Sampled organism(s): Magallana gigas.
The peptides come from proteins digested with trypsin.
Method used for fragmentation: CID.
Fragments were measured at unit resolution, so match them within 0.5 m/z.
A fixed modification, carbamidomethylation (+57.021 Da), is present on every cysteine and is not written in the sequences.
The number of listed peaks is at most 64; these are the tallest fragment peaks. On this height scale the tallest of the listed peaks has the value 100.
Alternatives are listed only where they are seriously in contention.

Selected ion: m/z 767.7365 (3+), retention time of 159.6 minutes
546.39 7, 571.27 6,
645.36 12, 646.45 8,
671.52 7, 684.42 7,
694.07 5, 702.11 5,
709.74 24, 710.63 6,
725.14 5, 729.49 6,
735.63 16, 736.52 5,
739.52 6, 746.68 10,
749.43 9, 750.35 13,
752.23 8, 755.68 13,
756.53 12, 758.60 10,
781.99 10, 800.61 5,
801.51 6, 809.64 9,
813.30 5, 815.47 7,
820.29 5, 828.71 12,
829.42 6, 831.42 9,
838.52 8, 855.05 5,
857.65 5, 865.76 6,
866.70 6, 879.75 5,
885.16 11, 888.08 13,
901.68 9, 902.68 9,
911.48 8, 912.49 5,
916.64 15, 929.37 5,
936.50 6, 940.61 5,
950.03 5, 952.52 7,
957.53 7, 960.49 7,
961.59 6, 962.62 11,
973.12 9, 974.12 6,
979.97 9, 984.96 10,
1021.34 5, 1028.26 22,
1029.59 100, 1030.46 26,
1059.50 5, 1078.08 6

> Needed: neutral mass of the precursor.
(m/z − 1.00728) × 3 = 2300.188 Da.

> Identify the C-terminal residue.
It is lysine (K).

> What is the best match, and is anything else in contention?
VFDAVELSHLMVEFINNVPK, 98%

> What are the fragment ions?
571.27 [y(5)]; 684.42 [y(6)]; 831.42 [y(7)]; 960.49 [y(8)]; 1059.50 [y(9)]; 1028.26 [y(18)++]; 809.64 [b(14)++]; 979.97 [b(17)++]; 1029.59 [b(18)++]

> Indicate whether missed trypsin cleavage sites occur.
No, none.

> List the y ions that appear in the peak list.
y5, y6, y7, y8, y9 and y18.

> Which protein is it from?
Dedicator of cytokinesis protein 1 (A0A8W8J173), residues 823 to 842; the same sequence is also encoded elsewhere (other genes: 1).